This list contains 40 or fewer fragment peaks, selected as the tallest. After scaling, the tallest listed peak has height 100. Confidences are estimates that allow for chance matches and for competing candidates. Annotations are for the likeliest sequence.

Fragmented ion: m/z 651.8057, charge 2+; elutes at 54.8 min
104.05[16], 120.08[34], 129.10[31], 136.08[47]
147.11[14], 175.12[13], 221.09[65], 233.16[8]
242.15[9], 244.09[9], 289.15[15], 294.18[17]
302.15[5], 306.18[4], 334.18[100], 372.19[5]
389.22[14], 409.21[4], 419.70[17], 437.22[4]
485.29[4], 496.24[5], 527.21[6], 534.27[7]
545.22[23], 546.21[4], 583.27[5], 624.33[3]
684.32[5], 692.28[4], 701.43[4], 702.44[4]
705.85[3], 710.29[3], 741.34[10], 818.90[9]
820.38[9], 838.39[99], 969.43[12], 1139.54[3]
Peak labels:
147.11 → y1 +K
294.18 → y2 +F
409.21 → y3 +D
496.24 → y4 +S
583.27 → y5 +S
684.32 → y6 +T
741.34 → y7 +G
838.39 → y8 +P
419.70 → y8(2+)
969.43 → y9 +M
1139.54 → y11 +GL
221.09 → b2 +YG
334.18 → b3 +L
129.10 → y1-H2O
820.38 → y8-H2O
306.18 → a3
302.15 → int(GLM)
545.22 → int(PGTSSD)
104.05 → immonium M
120.08 → immonium F
136.08 → immonium Y
Match: YGLMPGTSSDFK
Confidence: 99%
Not ruled out: none
Calculated mass: 1301.5962 Da
Error: +0.5 ppm
Intensity explained: 80%
Backbone bonds with an ion: 11 of 11
From protein: Zinc finger and BTB domain containing 10 (Zbtb10, E9Q8X5)
Residues: 653-664
Organism: Mus musculus

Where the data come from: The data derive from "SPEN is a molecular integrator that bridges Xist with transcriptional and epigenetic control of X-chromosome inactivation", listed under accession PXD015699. Species of origin: Mus musculus. Nuclear extracts from 50 million cells, sonication and Benzonase digestion, overnight GFP-trap magnetic agarose immunoprecipitation, five washes. Conditions of this sample: material: nuclear extract; extract: GFP-trap immunoprecipitate. Protease: trypsin. Run on Q Exactive HF-X, fragmented with HCD.